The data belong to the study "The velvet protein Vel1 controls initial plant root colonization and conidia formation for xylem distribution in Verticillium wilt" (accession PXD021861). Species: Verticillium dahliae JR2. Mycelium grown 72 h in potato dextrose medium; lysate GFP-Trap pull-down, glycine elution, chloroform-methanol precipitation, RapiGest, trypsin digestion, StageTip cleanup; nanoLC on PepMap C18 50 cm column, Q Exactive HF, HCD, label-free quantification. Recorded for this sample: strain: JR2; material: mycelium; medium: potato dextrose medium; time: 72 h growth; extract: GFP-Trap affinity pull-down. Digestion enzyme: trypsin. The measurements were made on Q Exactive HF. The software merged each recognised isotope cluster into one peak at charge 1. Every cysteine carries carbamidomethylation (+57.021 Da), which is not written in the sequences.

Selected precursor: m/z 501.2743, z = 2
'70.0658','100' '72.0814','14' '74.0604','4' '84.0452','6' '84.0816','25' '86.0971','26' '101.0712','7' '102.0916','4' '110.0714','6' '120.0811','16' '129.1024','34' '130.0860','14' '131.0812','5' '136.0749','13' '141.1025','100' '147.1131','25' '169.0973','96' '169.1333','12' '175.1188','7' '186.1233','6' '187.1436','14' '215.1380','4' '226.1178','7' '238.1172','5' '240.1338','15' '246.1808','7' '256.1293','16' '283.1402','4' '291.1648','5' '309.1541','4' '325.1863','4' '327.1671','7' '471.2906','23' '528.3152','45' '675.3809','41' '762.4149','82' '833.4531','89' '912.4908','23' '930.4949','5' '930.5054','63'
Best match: APASFGPQVK
Confidence: 99%
Other contenders: -
PTMs: none
Formula: C46H72N12O13
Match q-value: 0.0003
Fragment ions: 147.1131 -> y1, 246.1808 -> y2, 471.2906 -> y4, 528.3152 -> y5, 675.3809 -> y6, 762.4149 -> y7, 833.4531 -> y8, 930.5054 -> y9, 169.0973 -> b2, 240.1338 -> b3, 327.1671 -> b4, 129.1024 -> y1-18, 130.0860 -> y1-17, 912.4908 -> y9-18, 309.1541 -> b4-18, 141.1025 -> a2, 226.1178 -> internal PQ, 238.1172 -> internal PAS-18, 256.1293 -> internal PAS, 283.1402 -> internal GPQ, 325.1863 -> internal PQV, 70.0658 -> Imm-P, 72.0814 -> Imm-V, 84.0452 -> Imm-Q-17, 84.0816 -> Imm-K-17, 101.0712 -> Imm-Q, 120.0811 -> Imm-F